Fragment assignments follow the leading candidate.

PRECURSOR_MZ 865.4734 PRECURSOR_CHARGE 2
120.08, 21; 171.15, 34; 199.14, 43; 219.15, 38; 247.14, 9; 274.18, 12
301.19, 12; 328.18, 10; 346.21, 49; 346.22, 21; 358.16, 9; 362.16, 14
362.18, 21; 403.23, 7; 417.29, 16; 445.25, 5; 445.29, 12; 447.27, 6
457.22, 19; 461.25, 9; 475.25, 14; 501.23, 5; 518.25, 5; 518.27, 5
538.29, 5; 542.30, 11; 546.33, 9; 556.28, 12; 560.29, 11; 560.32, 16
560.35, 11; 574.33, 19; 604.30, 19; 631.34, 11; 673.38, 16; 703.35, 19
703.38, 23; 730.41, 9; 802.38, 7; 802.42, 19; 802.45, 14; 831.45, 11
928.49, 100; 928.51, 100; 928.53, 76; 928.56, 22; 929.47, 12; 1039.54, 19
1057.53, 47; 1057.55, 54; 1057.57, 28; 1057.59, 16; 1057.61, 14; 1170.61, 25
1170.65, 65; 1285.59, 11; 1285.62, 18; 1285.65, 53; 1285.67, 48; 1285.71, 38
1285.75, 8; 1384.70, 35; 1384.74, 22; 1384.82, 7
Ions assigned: 274.18 (y2 +VR), 403.23 (y3 +E), 518.25 (y4 +D), 631.34 (y5 +I), 730.41 (y6 +V), 831.45 (y7 +T), 928.51 (y8 +P), 1057.55 (y9 +E), 1170.65 (y10 +L), 1285.67 (y11 +D), 1384.74 (y12 +V), 199.14 (b2 +VV), 346.21 (b3 +F), 560.32 (b5 +VD), 673.38 (b6 +L), 802.42 (b7 +E), 501.23 (y4-NH3), 1039.54 (y9-H2O), 542.30 (b5-H2O), 171.15 (a2), 457.22 (int. VDLE), 120.08 (imm F)
Best match: VVFVDLEPTVIDEVR
Posterior probability: 99%
PTMs: none
Elemental formula: C79H128N18O25
Calculated mass: 1728.9298 Da
Intensity explained: 41%
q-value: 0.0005
Observed mass: 1728.932 Da

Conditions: In terms of species, the sample is from Opisthorchis viverrini. The study characterises the proteome of the larger extracellular vesicles (microvesicles pelleting at 15,000 g) released by the liver fluke Opisthorchis viverrini. Vesicles were split into surface-exposed peptides, luminal cargo and membrane-associated proteins, and each fraction was analysed by LC-MS/MS. Experimental condition: material: extracellular vesicles pelleting at 15,000 g (microvesicles); extract: EV cargo (luminal) proteins. Digested with trypsin. Acquisition was done on TripleTOF 6600.